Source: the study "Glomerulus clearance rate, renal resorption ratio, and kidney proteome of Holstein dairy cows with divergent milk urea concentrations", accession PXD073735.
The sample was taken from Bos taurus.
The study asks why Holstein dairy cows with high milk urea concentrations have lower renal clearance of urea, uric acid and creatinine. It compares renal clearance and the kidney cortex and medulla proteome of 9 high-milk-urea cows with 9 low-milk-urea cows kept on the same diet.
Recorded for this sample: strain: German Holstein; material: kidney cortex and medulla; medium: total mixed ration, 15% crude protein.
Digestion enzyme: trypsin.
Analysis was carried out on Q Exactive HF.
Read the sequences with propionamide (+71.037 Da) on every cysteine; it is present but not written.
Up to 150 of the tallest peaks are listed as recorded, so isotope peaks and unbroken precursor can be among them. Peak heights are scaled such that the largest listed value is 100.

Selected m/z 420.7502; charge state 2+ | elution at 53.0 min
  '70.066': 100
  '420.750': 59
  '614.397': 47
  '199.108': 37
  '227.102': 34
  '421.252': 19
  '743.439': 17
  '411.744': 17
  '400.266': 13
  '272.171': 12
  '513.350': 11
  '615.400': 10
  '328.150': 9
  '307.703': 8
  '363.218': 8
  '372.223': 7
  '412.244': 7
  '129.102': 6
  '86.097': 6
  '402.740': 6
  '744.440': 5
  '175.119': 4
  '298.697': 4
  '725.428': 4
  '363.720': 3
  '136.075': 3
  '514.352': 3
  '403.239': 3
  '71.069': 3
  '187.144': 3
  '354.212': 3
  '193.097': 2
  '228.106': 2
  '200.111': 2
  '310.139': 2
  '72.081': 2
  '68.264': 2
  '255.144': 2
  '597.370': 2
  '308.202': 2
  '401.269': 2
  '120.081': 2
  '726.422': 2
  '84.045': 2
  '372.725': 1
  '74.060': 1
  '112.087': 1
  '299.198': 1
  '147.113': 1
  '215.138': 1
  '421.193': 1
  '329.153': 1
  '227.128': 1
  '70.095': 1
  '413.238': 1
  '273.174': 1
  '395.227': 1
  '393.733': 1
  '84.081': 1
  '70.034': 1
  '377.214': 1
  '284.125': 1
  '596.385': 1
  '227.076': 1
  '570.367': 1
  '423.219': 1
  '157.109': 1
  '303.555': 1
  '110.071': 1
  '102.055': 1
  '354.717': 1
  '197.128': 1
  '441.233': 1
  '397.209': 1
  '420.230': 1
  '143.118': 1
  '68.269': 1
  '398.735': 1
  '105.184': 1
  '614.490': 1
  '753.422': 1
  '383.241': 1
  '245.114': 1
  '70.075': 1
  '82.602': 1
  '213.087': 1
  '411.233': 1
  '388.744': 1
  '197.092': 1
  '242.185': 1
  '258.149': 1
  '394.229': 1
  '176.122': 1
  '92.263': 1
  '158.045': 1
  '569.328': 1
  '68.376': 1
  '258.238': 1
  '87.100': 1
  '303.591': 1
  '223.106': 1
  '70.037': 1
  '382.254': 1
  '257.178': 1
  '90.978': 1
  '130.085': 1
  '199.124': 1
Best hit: PETLKPR
Probability: 0.99
PTMs: none
Theoretical neutral mass: 839.4865 Da
Error: -0.8 ppm
Bond coverage: 6 of 6
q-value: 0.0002
Protein's organism: Bos taurus
Measured neutral mass: 839.486 Da
Cleavage: one end was not made by the enzyme
Stretches of unproven order: none
Peak assignments:
70.066,immonium P
71.069,immonium P M+1
74.060,immonium T
84.045,immonium E-H2O
84.081,immonium K-NH3
86.097,immonium L/I
87.100,immonium L/I M+1
102.055,immonium E
112.087,immonium R-NH3
157.109,y1-H2O
175.119,y1
176.122,y1 M+1
187.144,internal TL-CO
197.128,internal TL-H2O
199.108,a2
200.111,a2 M+1
215.138,internal TL
227.102,b2
228.106,b2 M+1
242.185,internal LK
255.144,y2-NH3
257.178,y4++
272.171,y2
273.174,y2 M+1
298.697,y5-H2O++
299.198,y5-H2O++ M+1
307.703,y5++
308.202,y5++ M+1
310.139,b3-H2O
328.150,b3
329.153,b3 M+1
363.218,y6-H2O++
363.720,y6-H2O++ M+1
372.223,y6++
372.725,y6++ M+1
382.254,y3-H2O
383.241,y3-NH3
400.266,y3
401.269,y3 M+1
411.744,prec-H2O++
412.244,prec-H2O++ M+1
413.238,a4
420.750,prec++
421.252,prec++ M+1
423.219,b4-H2O
441.233,b4
513.350,y4
514.352,y4 M+1
569.328,b5
596.385,y5-H2O
597.370,y5-NH3
614.397,y5
615.400,y5 M+1
725.428,y6-H2O
743.439,y6
744.440,y6 M+1